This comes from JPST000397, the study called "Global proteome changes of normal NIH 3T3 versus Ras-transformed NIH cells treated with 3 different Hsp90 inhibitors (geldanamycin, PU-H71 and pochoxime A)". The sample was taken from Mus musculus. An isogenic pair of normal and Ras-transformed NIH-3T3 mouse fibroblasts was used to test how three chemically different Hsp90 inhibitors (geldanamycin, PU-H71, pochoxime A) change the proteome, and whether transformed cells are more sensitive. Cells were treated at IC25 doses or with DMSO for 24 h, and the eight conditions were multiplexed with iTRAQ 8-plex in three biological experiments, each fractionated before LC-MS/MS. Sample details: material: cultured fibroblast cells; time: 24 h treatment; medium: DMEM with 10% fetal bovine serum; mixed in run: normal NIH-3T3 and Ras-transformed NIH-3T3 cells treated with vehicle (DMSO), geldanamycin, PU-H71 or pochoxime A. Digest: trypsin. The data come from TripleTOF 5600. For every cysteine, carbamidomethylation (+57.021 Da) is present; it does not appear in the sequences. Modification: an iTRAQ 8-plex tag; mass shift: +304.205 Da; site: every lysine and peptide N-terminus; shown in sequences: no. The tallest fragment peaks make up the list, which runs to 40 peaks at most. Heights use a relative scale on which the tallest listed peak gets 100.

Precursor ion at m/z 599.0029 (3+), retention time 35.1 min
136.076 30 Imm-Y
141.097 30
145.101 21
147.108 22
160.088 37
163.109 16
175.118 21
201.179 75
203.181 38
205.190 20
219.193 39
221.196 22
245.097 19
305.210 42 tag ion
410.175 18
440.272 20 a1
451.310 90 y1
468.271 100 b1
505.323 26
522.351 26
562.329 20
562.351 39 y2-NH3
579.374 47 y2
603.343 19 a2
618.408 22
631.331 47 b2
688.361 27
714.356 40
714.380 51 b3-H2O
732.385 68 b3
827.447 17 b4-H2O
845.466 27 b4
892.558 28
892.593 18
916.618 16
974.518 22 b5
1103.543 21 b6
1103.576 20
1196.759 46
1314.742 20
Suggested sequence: YYTLEEIQK, probability 0.99
Modifications: only the fixed ones
Elemental formula: C69[13C]14H131N17[15N]2O24
Backbone bonds with an ion: 8 of 8
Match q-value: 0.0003
Protein's organism: Mus musculus